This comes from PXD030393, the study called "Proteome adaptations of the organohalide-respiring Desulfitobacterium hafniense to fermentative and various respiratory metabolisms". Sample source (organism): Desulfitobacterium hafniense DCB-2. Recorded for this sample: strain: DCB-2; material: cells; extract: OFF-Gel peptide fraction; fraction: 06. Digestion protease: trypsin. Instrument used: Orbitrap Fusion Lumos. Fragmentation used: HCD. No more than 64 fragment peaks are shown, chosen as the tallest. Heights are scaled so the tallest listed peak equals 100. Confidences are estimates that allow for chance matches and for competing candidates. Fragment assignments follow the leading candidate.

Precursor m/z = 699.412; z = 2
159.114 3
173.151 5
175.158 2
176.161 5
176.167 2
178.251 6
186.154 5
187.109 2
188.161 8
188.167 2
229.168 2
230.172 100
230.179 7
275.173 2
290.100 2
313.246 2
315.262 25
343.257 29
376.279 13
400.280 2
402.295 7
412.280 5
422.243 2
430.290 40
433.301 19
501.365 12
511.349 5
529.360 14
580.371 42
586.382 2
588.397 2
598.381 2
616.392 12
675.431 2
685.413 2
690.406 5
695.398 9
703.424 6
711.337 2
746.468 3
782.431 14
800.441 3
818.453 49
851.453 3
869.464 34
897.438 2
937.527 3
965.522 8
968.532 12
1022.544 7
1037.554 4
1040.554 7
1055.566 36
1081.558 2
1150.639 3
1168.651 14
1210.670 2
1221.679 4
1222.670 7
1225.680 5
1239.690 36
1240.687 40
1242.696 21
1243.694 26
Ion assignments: int SV-CO 159.114, int SV 187.109, cleaved tag 230.172, int SSD 290.100, a1 315.262, b1 343.257, y1 376.279, a2 402.295, b2-H2O 412.280, b2 430.290, y2 433.301, a3 501.365, b3-H2O 511.349, b3 529.360, y3 580.371, a4 588.397, b4-H2O 598.381, b4 616.392, a5 675.431, b5-H2O 685.413, precursor-H2O^2 690.406, y4 695.398, b5 703.424, y5 782.431, b6-H2O 800.441, b6 818.453, y6-H2O 851.453, y6 869.464, a7 937.527, b7 965.522, y7 968.532, b8 1022.544, y8-H2O 1037.554, y8 1055.566
Peptide call: (tmt)-LSVSSDFGK(tmt) - 99%
Formula: C57[13C]8H106N12[15N]2O19
Explained intensity: 70%
Cleavages seen: 8 of 8
Precursor neutral mass: 1396.809 Da
Order not fixed by the main ion series: none